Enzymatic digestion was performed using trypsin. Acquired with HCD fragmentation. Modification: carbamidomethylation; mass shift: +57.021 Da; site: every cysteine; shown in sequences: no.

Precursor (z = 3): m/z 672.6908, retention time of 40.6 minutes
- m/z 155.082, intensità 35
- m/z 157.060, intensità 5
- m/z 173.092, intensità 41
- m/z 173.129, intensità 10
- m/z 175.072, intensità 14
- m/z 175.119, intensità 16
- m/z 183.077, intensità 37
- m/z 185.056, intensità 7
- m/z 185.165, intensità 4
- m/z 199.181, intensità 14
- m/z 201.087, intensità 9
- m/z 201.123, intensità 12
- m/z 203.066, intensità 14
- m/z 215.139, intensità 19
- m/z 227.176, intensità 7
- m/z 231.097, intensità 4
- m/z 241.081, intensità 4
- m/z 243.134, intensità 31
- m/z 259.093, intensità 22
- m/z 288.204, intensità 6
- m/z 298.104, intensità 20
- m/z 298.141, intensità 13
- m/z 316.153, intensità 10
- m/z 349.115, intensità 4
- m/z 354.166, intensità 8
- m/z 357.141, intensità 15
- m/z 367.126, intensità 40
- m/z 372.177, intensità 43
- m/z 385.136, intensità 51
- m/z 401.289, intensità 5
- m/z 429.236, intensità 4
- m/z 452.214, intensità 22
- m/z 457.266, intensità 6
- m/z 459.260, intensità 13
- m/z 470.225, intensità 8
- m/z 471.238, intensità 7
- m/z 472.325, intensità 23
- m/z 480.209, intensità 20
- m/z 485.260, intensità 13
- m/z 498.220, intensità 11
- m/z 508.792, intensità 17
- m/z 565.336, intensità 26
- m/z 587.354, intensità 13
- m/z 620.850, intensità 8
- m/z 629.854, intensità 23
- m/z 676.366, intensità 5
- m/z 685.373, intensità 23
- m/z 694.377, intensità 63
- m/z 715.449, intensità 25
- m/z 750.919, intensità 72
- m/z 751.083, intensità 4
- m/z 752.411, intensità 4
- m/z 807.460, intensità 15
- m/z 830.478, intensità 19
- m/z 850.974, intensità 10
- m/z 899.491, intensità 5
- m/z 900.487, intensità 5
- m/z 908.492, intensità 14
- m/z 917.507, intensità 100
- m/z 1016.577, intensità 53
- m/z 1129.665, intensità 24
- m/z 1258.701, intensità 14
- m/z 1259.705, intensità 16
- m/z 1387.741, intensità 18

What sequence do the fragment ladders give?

The precursor is at m/z 672.6908, its charge is 3+, and its neutral mass is 2015.051 Da.

Beginning at water plus a proton (19.018), read the y ions from the C-terminus:
y1 175.119: +156.101 = R
y2 288.204: +113.085 = L/I
y3 401.289: +113.085 = L/I
y4 472.325: +71.036 = A
y5 587.354: +115.029 = D
y6 715.449: +128.095 = K
y7 830.478: +115.029 = D
y8 917.507: +87.029 = S
y9 1016.577: +99.070 = V
y10 1129.665: +113.088 = L/I
y11 1258.701: +129.036 = E
y12 1387.741: +129.040 = E
Step from the final y ion to the whole peptide (MH+): 628.32 = a gap of unknown composition

Combined: (628.32 Da)EELVSDKDALLR. These steps give only the mass of each gap. Read L as L or I.

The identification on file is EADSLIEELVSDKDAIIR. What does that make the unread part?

- EADSLI: calculated 628.307, observed 628.32
The peptide's calculated mass is 2015.042 Da.

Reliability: almost certain
Peak assignments:
- 173.09: a2
- 173.13: internal SL-CO
- 175.07: internal DS-CO
- 175.12: y1
- 183.08: b2-H2O
- 185.06: internal DS-H2O
- 199.18: internal LI-CO
- 201.09: b2
- 201.12: internal SL
- 203.07: internal DS
- 215.14: internal IE-CO
- 227.18: internal LI
- 231.10: internal EE-CO
- 241.08: internal EE-H2O
- 243.13: internal IE
- 259.09: internal EE
- 288.20: y2
- 298.10: b3-H2O
- 298.14: internal DSL-H2O
- 316.15: internal DSL
- 354.17: internal IEE-H2O
- 372.18: internal IEE
- 385.14: b4-H2O
- 401.29: y3
- 429.24: internal DSLI
- 459.26: y8++
- 472.33: y4
- 485.26: internal LIEE
- 498.22: b5-H2O
- 508.79: y9++
- 565.34: y10++
- 587.35: y5
- 620.85: y11-H2O++
- 629.85: y11++
- 685.37: y12-H2O++
- 694.38: y12++
- 715.45: y6
- 750.92: y13++
- 807.46: y14++
- 830.48: y7
- 850.97: y15++
- 899.49: y8-H2O
- 900.49: y8-NH3
- 908.49: y16++
- 917.51: y8
- 1016.58: y9
- 1129.67: y10
- 1258.70: y11
- 1259.71: y11 13C
- 1387.74: y12